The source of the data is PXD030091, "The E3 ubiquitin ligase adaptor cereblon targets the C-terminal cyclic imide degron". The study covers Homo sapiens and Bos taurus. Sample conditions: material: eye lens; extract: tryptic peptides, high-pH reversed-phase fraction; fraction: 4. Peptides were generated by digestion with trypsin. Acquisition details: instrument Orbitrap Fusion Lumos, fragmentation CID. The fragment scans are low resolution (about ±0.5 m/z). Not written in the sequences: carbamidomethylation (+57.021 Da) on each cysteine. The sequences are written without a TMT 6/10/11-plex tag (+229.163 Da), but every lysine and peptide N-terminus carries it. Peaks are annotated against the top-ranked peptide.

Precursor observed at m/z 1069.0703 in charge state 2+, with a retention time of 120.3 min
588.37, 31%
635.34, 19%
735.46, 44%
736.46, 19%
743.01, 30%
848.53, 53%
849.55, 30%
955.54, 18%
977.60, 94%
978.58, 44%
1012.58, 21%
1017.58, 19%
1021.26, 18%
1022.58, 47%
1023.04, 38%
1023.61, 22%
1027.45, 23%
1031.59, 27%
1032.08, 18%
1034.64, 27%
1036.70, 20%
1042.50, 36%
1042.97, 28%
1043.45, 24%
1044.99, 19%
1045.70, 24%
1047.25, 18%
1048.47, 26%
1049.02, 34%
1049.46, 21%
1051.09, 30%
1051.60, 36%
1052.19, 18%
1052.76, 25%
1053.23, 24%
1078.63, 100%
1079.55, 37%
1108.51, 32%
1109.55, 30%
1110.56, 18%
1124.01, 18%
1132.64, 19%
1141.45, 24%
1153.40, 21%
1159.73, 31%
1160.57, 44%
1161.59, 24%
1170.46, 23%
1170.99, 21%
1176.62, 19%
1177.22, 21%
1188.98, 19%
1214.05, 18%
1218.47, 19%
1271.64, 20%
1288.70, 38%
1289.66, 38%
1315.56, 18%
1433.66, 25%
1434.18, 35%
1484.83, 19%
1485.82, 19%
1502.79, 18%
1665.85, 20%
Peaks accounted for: {"y6+": 635.34, "y11+": 1160.57, "y12+ +E": 1289.66, "b4+": 588.37, "b5+ +F": 735.46, "b6+ +I": 848.53, "b7+ +E": 977.60, "b8+ +T": 1078.63, "b10+ +PI": 1288.70, "b12+ +TL": 1502.79, "b13+ +Y": 1665.85, "b17++": 1031.59, "y12-H2O+": 1271.64, "b12-H2O+": 1484.83, "b5+ 13C": 736.46, "b6+ 13C": 849.55, "b7+ 13C": 978.58, "b8+ 13C": 1079.55, "y11+ 13C": 1161.59, "b12-H2O+ 13C": 1485.82}
Suggested sequence: LSSAFIETPITLYTASHG
Estimated probability: 99%
Modified residues: only the fixed ones
Theoretical neutral mass: 2136.1306 Da
Error: -2.1 ppm
Intensity explained: 41%
Cleavages seen: 9 of 17
Protein match: Filensin (BFSP1, Q06002)
Species: Bos taurus
Neutral mass: 2136.126 Da
Peptide ends: one end was not made by the enzyme